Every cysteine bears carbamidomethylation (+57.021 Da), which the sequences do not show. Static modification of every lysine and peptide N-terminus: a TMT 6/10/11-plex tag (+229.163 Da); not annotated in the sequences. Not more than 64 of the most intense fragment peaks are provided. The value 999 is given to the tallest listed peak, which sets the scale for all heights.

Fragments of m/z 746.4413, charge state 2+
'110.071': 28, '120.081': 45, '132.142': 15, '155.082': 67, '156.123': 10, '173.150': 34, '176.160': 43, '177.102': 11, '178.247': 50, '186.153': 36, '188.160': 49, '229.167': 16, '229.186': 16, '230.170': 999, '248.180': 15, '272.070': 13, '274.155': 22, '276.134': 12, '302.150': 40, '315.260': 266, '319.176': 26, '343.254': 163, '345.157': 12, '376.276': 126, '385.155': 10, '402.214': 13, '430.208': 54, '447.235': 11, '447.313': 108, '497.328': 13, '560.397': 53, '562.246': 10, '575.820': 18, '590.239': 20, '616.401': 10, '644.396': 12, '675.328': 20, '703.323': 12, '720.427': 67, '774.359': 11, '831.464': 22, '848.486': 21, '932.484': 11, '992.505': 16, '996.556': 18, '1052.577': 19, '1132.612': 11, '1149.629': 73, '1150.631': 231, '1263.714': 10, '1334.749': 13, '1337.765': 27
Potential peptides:
* IPGFQCLAK [0.99]
Modified residues: only the fixed ones | Elemental formula: C63[13C]8H116N14[15N]2O16S | Theoretical neutral mass: 1490.8685 Da | Precursor error: -0.3 ppm | Explained intensity: 71% | Bond coverage: 8 of 8 | Organism: Homo sapiens
Peak annotations:
* 120.081 = Imm-F
* 230.170 = intact tag
* 302.150 = int(PGF)
* 315.260 = a(1)
* 343.254 = b(1)
* 345.157 = int(CLA)
* 376.276 = y(1)
* 430.208 = int(PGFQ)
* 447.313 = y(2)
* 497.328 = b(3)
* 560.397 = y(3)
* 590.239 = int(PGFQC)
* 616.401 = a(4)
* 644.396 = b(4)
* 703.323 = int(PGFQCL)
* 720.427 = y(4)
* 831.464 = y(5)-17
* 848.486 = y(5)
* 932.484 = b(6)
* 1052.577 = y(7)
* 1132.612 = y(8)-17
* 1149.629 = y(8)

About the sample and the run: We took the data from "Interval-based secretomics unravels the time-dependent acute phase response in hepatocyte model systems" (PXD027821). The sample analysed here came from Homo sapiens. Recorded for this sample: material: secretome (cell culture supernatant). Digested with trypsin. Tandem mass spectra were obtained on Q Exactive.